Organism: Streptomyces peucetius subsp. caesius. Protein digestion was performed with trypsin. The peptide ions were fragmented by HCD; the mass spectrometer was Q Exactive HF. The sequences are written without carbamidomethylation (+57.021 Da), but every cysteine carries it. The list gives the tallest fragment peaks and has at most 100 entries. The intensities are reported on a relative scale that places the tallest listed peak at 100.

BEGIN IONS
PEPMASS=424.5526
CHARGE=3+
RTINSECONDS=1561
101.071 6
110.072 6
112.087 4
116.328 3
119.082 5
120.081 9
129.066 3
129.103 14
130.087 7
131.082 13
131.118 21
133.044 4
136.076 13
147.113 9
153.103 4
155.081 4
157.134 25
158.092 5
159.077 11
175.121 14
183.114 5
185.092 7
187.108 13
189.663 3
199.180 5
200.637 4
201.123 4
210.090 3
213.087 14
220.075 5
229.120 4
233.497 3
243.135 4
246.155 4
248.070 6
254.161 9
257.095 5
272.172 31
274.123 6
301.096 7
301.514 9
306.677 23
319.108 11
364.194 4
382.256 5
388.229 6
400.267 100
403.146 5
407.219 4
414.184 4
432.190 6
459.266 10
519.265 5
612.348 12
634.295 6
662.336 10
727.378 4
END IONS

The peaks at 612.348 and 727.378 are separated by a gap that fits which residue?
The gap equals 115.030 and corresponds to aspartate (D), which has a residue mass of 115.027.

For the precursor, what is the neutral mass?
1270.636 Da = 3 × (m/z − 1.00728).

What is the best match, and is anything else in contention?
* LCSAIDPDPRK (0.99)

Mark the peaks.
y1 (147.113); y3 (400.267); y3++ (200.637); y5 (612.348); y5++ (306.677); y6 (727.378); y6++ (364.194); b2 (274.123); b4 (432.190); y1-H2O (129.103); y1-NH3 (130.087); y3-H2O (382.256); b4-H2O (414.184); internal-CSA-H2O (301.096); internal-CSA (319.108); immonium R-NH3 (112.087); immonium C(cam) (133.044)

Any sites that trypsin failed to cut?
1 found, after R10.